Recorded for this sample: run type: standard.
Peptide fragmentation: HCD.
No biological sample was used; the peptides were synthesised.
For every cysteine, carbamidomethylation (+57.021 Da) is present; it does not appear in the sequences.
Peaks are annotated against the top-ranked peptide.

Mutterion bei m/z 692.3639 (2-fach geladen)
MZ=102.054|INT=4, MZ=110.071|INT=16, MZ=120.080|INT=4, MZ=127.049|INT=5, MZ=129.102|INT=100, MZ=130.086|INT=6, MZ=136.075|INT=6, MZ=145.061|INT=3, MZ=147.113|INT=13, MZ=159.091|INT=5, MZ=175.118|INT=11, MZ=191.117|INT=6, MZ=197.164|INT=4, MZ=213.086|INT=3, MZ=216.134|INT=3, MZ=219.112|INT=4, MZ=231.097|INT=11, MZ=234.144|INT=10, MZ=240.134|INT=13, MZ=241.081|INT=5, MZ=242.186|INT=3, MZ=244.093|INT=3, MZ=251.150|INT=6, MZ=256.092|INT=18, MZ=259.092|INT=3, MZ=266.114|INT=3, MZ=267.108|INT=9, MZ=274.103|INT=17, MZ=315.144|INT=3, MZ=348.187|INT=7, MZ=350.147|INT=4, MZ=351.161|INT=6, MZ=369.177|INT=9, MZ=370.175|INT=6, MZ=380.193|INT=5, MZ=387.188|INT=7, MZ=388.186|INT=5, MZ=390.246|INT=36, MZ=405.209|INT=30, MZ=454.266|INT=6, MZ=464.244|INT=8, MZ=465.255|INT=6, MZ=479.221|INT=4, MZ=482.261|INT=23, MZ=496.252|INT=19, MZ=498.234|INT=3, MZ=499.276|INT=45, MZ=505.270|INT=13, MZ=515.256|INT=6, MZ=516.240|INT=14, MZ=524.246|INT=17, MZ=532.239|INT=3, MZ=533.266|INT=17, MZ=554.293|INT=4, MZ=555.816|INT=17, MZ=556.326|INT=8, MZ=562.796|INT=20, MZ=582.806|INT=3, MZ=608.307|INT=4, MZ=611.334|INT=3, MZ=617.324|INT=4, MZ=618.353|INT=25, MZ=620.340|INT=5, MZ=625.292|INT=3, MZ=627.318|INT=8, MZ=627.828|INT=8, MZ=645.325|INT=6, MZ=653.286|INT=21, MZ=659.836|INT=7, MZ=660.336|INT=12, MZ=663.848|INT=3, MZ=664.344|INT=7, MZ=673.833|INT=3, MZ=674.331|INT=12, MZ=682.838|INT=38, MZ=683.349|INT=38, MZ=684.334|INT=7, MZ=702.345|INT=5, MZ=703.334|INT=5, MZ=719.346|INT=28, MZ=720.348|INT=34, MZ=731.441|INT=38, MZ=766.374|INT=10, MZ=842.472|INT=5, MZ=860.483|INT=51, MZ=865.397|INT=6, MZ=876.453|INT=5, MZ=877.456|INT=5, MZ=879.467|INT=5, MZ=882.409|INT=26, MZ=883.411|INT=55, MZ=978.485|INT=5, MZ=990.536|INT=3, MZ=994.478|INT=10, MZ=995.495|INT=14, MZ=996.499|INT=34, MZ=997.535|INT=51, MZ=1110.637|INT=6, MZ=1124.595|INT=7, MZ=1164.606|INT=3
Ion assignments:
102.054  E immonium
110.071  H immonium
127.049  b2-H2O
145.061  b2
175.118  y1
256.092  b3-H2O
274.103  b3
369.177  b4-H2O
380.193  ELH internal
387.188  b4
390.246  y3
496.252  a5
499.276  y8++
505.270  y4
524.246  b5
555.816  y9++
611.334  y10-H2O++
618.353  y5
620.340  y10++
625.292  a6
653.286  b6
663.848  y11++
683.349  p-H2O++
731.441  y6
766.374  b7
842.472  y7-H2O
860.483  y7
879.467  b8
994.478  b9
997.535  y8
1110.637  y9
Sequence: GSELHEIIDKSR, 99%
Formula: C58H98N18O21
Theoretical neutral mass: 1382.7154 Da
Measured neutral mass: 1382.713 Da